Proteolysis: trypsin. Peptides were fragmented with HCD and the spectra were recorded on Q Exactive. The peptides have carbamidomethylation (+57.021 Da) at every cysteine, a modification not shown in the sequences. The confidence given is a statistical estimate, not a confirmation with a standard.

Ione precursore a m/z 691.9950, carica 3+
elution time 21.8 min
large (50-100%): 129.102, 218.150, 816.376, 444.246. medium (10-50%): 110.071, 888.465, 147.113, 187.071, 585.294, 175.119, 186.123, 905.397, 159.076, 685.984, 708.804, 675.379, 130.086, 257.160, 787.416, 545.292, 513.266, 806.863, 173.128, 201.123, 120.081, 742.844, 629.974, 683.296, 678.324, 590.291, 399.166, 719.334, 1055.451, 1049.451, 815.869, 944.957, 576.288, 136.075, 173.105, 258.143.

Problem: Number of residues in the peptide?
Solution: 20 residues in total.

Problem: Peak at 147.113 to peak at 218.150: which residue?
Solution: The interval measures 71.037 and matches alanine (A), residue mass 71.037.

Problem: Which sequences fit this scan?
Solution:
* GEAGKFEAN(+0.98)GSHTEITPEAK (confidence 98%)

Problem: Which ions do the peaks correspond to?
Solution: 147.11 [y1 +K], 218.15 [y2 +A], 444.25 [y4 +PE], 545.29 [y5 +T], 787.42 [y7 +EI], 888.47 [y8 +T], 513.27 [y9^2+ +H], 585.29 [y11^2+ +GS], 678.32 [y13^2+ +AN(+0.98)], 742.84 [y14^2+ +E], 816.38 [y15^2+ +F], 629.97 [y18^3+ +AGK], 187.07 [b2 +GE], 590.29 [b6], 719.33 [b7 +E], 905.40 [b9 +AN(+0.98)], 1049.45 [b11 +GS], 708.80 [b14^2+ +HTE], 815.87 [b16^2+ +IT], 129.10 [y1-H2O], 130.09 [y1-NH3], 201.12 [y2-NH3], 576.29 [y11-H2O^2+], 806.86 [b16-H2O^2+], 159.08 [a2], 685.98 [precursor-H2O^3+], 186.12 [int(GK)], 257.16 [int(AGK)], 110.07 [H immonium], 120.08 [F immonium]